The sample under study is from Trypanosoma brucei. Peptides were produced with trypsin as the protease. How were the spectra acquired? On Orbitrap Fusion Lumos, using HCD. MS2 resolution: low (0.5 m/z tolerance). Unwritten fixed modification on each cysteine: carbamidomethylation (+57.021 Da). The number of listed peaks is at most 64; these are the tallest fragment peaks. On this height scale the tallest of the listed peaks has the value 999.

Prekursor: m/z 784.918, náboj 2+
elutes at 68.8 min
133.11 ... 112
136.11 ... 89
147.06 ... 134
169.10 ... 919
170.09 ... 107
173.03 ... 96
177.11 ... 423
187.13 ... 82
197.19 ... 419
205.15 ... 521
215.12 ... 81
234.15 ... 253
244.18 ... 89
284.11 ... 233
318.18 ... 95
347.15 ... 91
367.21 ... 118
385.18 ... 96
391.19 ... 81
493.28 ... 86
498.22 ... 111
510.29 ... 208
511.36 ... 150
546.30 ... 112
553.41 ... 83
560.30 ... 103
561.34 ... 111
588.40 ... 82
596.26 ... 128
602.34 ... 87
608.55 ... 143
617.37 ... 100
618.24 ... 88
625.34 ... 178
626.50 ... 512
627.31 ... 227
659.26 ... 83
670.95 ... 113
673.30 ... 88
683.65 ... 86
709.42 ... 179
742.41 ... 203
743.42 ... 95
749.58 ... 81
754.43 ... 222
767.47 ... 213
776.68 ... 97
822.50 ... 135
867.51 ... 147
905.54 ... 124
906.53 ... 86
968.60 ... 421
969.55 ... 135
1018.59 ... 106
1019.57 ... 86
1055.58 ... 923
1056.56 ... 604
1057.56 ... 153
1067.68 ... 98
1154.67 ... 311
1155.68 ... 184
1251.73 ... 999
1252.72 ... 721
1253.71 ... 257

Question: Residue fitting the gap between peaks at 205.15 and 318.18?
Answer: Between the peaks lies a gap of 113.03, matching leucine or isoleucine (L/I), for which the residue mass is 113.08.

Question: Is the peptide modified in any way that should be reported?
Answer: No modification to report.

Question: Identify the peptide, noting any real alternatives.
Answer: {"GFIPVSTLEDYISK": 0.99}

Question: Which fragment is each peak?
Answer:
- Y immonium, 136.11
- y1, 147.06
- a2, 177.11
- b2-H2O, 187.13
- b2, 205.15
- y2, 234.15
- b3, 318.18
- y3, 347.15
- y4-NH3, 493.28
- y4, 510.29
- y5, 625.34
- y11 2+, 626.50
- y6, 754.43
- y7, 867.51
- y8, 968.60
- y8 isotope, 969.55
- y9, 1055.58
- y9 isotope, 1056.56
- y10, 1154.67
- y10 isotope, 1155.68
- y11, 1251.73
- y11 isotope, 1252.72

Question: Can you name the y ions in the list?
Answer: y1, y2, y3, y4, y5, y6, y7, y8, y9, y10 and y11.

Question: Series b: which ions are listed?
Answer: b2 and b3.

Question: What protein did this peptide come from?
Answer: J domain-containing protein (Tb11.02.2460, Q385T3), residues 137 to 150.

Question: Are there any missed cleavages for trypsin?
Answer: Missed sites: 0.